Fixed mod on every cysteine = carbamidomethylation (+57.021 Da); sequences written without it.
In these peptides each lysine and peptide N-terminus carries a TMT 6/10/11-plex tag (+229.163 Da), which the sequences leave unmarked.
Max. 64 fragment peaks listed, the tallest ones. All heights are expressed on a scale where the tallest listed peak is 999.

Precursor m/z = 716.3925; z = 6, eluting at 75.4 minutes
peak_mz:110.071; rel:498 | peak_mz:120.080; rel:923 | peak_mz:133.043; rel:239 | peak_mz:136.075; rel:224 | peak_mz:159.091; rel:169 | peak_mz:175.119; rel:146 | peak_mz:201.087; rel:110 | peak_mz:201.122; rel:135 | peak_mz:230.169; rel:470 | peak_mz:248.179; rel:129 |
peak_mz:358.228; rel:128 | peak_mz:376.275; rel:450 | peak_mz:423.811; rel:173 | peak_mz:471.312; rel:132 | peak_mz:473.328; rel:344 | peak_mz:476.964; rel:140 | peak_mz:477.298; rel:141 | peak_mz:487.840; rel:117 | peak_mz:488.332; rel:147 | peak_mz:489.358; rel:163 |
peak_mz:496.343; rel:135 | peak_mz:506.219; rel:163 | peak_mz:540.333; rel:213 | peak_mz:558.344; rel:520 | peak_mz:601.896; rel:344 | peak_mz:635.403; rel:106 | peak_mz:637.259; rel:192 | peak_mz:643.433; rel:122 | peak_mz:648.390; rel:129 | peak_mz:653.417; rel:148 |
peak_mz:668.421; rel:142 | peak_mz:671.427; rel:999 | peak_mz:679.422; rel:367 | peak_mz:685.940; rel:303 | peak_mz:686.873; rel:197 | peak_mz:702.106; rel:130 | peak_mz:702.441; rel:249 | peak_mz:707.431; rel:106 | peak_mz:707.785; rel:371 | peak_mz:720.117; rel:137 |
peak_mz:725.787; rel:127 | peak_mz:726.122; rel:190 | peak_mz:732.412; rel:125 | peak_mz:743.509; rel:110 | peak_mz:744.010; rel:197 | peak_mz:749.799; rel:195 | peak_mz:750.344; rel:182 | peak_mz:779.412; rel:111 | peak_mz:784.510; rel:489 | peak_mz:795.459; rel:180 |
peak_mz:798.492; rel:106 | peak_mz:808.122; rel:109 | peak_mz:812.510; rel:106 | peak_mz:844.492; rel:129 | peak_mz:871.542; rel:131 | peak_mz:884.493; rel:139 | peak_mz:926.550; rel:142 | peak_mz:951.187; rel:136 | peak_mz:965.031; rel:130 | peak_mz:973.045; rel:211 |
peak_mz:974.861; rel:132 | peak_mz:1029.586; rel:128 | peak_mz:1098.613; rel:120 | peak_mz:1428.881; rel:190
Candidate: QLSLISGCGNLAEAVEGAVHIQECVPENLELKK [98%]
Formula: C178[13C]12H317N46[15N]3O58S2 | Calculated monoisotopic mass: 4292.3117 Da | Cleavages seen: 16 of 32 | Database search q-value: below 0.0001 | Protein match: Lambda-crystallin homolog (Cryl1, Q99KP3) | Organism: Mus musculus | Precursor neutral mass: 4292.311 Da
Fragment assignments: [(671.43, "b4"), (558.34, "b3"), (110.07, "imm(H)"), (784.51, "b5"), (230.17, "intact tag"), (376.28, "y1"), (601.90, "y6^2"), (133.04, "imm(C(cam))"), (540.33, "b3-H2O"), (973.05, "y12^2"), (1428.88, "y8"), (423.81, "y3^2"), (653.42, "b4-H2O"), (488.33, "y4^2"), (477.30, "y8^3 iso1"), (476.96, "y8^3"), (471.31, "b2"), (871.54, "b6"), (844.49, "y10^2"), (358.23, "b1"), (1029.59, "y13^2"), (732.41, "y14^3"), (643.43, "a4"), (808.12, "y17^3")]

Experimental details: The material is from Mus musculus. The sample: strain: C57BL/6N; sex: male and female mixed in TMT set. Proteolysis was carried out with trypsin. Instrument: Orbitrap Exploris 240 (fragmentation by HCD).